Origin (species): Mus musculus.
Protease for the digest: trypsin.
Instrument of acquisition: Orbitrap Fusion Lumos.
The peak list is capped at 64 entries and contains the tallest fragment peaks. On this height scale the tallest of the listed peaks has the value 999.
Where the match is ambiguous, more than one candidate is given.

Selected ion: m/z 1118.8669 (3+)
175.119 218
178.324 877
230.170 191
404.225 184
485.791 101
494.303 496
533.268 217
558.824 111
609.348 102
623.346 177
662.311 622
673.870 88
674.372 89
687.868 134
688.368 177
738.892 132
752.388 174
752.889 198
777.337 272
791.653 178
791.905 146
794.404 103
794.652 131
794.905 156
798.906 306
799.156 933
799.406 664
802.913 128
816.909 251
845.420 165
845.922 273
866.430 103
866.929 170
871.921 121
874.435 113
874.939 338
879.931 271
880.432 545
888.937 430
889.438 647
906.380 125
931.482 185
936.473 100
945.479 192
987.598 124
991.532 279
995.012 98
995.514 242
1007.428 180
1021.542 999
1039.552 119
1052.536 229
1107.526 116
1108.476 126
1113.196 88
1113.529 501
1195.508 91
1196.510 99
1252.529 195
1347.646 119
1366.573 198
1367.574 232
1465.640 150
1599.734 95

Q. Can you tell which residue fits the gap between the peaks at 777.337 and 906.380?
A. The difference is 129.043, which corresponds to glutamate (E), residue mass 129.043.

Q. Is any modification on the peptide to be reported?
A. Reportable modification: yes; a TMT 6/10/11-plex tag on the N-terminus and a TMT 6/10/11-plex tag on K1.

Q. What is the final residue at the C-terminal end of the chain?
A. Residue: arginine (R).

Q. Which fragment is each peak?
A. y1 175.12 | y3 404.23 | y4 533.27 | y5 662.31 | y6 777.34 | y7 906.38 | y8 1007.43 | y9 1108.48 | y10 1195.51 | y11 1252.53 | y12 1366.57 | y13 1465.64 | b4 987.60 | b4^2 494.30 | b5^2 558.82 | b6^2 623.35 | b7^2 687.87 | b8^2 752.39 | b9^2 816.91 | b10^2 845.42 | b11^2 888.94 | b12^2 945.48 | b13^2 995.01 | b4-NH3^2 485.79 | b11-H2O^2 879.93 | b12-H2O^2 936.47 | precursor-NH3^3 1113.20 | intact tag 230.17 | b7^2 isotope 688.37 | b8^2 isotope 752.89 | b10^2 isotope 845.92 | b11-H2O^2 isotope 880.43 | b11^2 isotope 889.44 | y10 isotope 1196.51 | y12 isotope 1367.57

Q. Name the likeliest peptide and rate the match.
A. [TMT6plex]-K[TMT6plex]REDEEEEEGSIVNGSTTEDEEQTR
Posterior probability: 99%